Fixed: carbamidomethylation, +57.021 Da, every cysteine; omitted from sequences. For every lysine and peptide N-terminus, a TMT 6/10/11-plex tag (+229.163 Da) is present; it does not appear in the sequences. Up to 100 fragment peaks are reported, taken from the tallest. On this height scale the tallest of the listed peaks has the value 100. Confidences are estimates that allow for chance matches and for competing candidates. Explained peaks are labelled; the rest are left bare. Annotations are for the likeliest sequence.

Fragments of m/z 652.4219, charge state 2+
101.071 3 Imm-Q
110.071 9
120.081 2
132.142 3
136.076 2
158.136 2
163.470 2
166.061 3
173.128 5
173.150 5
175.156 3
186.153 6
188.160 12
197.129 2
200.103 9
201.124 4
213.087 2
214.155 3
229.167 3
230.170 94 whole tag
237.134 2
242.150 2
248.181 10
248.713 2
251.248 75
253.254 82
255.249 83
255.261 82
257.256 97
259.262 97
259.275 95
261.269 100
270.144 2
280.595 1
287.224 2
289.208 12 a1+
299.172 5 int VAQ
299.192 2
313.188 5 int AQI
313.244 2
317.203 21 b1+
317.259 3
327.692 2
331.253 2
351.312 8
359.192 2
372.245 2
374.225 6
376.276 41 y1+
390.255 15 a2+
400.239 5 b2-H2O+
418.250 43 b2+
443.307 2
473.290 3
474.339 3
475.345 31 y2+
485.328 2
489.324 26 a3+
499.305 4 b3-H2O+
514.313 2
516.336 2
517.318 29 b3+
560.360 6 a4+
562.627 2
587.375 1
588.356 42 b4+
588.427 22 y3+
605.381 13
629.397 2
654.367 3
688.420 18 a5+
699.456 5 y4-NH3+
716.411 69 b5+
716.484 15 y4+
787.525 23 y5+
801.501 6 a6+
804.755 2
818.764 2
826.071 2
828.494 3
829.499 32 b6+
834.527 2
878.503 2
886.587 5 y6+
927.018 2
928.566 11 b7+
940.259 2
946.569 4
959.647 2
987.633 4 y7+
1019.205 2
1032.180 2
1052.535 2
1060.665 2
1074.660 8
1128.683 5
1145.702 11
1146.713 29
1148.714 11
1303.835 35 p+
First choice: STVAQIVK (prob. 99%)
Formula: C53[13C]8H108N12[15N]2O16
Theoretical neutral mass: 1302.8277 Da
Intensity explained: 39%
Protein: ATP synthase subunit alpha (MGAL_10B056553, A0A8B6CRC1)
Residues: 252-259

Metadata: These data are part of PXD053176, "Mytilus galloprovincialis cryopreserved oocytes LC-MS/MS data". Species of origin: Mytilus galloprovincialis. The sample: material: oocytes; multiplexed conditions: seawater control, DMSO 1.5 M, ethylene glycol 1.5 M, each cryoprotectant with flash freezing or monitored slow freezing; fraction: 6. Proteins were cut into peptides with trypsin. Acquisition instrument: LTQ Orbitrap Elite.